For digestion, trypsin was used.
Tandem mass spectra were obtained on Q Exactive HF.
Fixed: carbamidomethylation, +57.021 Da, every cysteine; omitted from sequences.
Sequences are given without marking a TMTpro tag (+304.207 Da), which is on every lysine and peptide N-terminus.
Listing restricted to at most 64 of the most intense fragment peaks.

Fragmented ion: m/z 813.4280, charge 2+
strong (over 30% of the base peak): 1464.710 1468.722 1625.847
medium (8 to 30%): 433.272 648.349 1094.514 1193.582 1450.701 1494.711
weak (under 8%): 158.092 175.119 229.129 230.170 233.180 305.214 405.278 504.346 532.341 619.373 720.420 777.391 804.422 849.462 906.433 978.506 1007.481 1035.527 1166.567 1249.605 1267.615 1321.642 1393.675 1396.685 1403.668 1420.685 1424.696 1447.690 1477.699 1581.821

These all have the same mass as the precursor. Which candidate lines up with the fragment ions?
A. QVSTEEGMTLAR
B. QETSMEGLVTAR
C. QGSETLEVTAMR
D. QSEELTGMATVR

A: QVSTEEGMTLAR. The counts of b and y ions that match are 16 for A, 3 for B, 3 for C and 3 for D.

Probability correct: 99%
Annotation:
y1-NH3+: 158.09
y1+: 175.12
y2-NH3+: 229.13
intact tag: 305.21
a1+: 405.28
b1+: 433.27
a2+: 504.35
b2+: 532.34
b3+: 619.37
y6+: 648.35
b4+: 720.42
y7+: 777.39
prec-H2O++: 804.42
b5+: 849.46
y8+: 906.43
b6+: 978.51
y9+: 1007.48
b7+: 1035.53
y10+: 1094.51
b8+: 1166.57
y11+: 1193.58
b9-H2O+: 1249.61
b9+: 1267.62
prec+: 1625.85